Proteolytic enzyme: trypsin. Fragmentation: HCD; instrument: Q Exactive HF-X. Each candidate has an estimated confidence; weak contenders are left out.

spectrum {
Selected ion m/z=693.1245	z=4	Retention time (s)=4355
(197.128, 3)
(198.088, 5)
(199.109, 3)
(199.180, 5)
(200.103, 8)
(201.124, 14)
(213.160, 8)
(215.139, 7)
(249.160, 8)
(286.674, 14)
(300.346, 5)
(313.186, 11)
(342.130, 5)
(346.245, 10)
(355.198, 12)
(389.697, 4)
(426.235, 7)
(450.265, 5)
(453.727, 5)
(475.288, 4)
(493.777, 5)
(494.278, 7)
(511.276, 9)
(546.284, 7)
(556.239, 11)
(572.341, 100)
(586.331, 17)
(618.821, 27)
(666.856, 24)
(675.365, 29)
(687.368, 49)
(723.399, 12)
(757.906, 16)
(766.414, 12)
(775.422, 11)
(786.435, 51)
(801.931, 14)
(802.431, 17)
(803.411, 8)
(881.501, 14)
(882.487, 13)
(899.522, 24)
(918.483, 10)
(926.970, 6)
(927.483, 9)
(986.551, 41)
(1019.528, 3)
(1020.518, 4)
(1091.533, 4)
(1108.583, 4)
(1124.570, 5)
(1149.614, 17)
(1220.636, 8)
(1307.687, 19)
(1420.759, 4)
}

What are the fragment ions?
y3 +KAK (346.245), y4 +E (475.288), y5 +P (572.341), y5++ (286.674), y6 +D (687.368), y7 +V (786.435), y8 +L (899.522), y8++ (450.265), y9 +S (986.551), y9++ (493.777), y10 +Y (1149.614), y12 +SA (1307.687), y13 +I (1420.759), b10 (1108.583), b11++ +Q (618.821), b12++ +L (675.365), b14++ +IS (775.422), y2-NH3 (201.124), y8-H2O (881.501), y8-NH3 (882.487), b5-NH3 (556.239), b8-H2O++ (453.727), b9-H2O (1019.528), b9-NH3 (1020.518), b10-NH3++ (546.284), b12-NH3++ (666.856), b13-NH3++ (723.399), b14-H2O++ (766.414), b15-H2O++ (801.931), b15-NH3++ (802.431), b17-NH3++ (927.483), internal TL-H2O (197.128), internal AQ (200.103), internal LV (213.160), internal TL (215.139), internal LAQ (313.186), internal DPE (342.130), internal PEK (355.198), internal PEKA (426.235)

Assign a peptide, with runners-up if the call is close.
QNSKDIHTLAQLISAYSLVDPEKAK
Certainty: 99%
Competing matches: n/a

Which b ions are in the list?
b10, b11, b12 and b14.

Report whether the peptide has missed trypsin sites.
The peptide has 2, after K4 and K23.